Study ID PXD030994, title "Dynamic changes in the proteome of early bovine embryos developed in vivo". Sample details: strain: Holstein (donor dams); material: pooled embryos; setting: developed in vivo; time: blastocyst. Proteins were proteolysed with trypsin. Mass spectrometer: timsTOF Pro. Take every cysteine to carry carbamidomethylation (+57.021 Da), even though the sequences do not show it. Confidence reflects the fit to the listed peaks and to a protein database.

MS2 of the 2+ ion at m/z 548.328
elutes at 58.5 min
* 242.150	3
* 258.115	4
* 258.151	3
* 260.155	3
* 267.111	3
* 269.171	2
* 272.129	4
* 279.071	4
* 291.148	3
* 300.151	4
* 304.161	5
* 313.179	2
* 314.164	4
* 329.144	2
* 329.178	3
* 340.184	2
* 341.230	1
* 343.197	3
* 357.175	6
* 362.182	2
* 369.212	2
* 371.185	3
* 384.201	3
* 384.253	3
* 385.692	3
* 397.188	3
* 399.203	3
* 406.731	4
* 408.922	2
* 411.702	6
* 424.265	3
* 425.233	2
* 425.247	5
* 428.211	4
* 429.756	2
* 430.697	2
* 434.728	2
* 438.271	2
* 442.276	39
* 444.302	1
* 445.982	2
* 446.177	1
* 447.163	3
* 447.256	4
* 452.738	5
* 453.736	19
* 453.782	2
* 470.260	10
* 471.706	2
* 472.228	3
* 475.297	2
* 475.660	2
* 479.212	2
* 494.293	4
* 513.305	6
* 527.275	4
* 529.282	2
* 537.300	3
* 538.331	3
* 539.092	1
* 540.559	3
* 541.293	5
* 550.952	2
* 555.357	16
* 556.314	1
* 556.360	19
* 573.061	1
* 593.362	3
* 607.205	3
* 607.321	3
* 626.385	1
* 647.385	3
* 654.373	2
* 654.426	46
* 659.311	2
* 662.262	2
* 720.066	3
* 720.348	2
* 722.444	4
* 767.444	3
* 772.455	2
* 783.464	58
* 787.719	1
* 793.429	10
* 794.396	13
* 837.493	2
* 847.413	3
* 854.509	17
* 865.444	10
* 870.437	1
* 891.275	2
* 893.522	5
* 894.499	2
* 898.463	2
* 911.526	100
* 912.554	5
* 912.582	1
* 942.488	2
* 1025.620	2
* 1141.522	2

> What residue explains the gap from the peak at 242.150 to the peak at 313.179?
For a gap of 71.029, the match is alanine (A), with residue mass 71.037.

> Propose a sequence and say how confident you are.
{"ALGAEVLPLGR": "almost certain, 99%"}

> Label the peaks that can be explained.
[(911.526, "y9+"), (783.464, "y7+"), (654.426, "y6+"), (442.276, "y4+"), (854.509, "y8+"), (555.357, "y5+"), (357.175, "internal GAEV"), (893.522, "y9-H2O+"), (541.293, "b6+"), (425.247, "y4-NH3+"), (447.256, "y9-H2O++"), (242.150, "b3+"), (424.265, "y4-H2O+"), (538.331, "y5-NH3+"), (313.179, "b4+"), (894.499, "y9-NH3+"), (654.373, "b7+"), (837.493, "y8-NH3+"), (626.385, "a7+")]